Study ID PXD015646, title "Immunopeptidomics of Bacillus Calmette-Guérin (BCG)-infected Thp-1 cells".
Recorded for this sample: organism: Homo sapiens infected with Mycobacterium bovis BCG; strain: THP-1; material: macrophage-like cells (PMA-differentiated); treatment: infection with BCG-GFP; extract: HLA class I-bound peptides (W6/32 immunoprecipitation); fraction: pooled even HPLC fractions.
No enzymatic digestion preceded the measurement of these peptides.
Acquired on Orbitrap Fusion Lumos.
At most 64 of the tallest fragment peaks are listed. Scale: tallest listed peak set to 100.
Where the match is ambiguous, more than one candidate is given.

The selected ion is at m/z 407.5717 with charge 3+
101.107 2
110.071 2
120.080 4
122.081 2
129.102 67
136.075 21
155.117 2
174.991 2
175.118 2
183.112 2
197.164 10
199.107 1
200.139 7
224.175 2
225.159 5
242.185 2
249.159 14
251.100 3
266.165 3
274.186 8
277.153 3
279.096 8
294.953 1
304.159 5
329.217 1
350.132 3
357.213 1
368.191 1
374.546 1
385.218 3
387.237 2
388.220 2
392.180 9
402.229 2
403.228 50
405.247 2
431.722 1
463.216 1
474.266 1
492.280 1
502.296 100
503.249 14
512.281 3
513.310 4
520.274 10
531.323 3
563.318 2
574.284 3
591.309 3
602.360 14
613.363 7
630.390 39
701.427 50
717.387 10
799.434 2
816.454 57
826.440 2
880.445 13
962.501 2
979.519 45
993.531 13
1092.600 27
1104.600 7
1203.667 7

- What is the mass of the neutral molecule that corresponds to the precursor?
  1219.693 Da, where the mass equals 3 times (m/z − 1.00728).

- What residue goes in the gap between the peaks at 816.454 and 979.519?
  The difference is 163.065, which corresponds to tyrosine (Y), residue mass 163.063.

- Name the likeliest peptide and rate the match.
  KLYDAKVERV, 99%

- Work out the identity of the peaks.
  502.296 y4, 816.454 y7, 701.427 y6, 403.228 y3, 979.519 y8, 630.390 y5, 1092.600 y9, 136.075 imm(Y), 249.159 LY-CO internal, 503.249 b4-NH3, 520.274 b4, 392.180 LYD internal, 274.186 y2, 279.096 YD internal, 613.363 y5-NH3, 200.139 AK internal, 225.159 b2-NH3, 513.310 KVER internal, 385.218 y3-H2O, 277.153 LY internal, 574.284 b5-NH3, 251.100 YD-CO internal, 591.309 b5, 350.132 YDA internal, 242.185 b2, 388.220 b3-NH3, 405.247 b3, 224.175 b2-H2O, 563.318 a5, 387.237 b3-H2O, 799.434 y7-NH3, 101.107 a1, 357.213 KVE internal, 492.280 a4, 474.266 b8^2, 463.216 LYDA internal

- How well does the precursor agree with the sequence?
  +0.7 ppm, based on a calculated m/z of 407.5714.

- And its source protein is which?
  Serpin B7 (SERPINB7, O75635, Homo sapiens), residues 120 to 129.

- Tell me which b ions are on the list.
  b2, b3, b4, b5 and b8.

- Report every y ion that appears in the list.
  y2, y3, y4, y5, y6, y7, y8 and y9.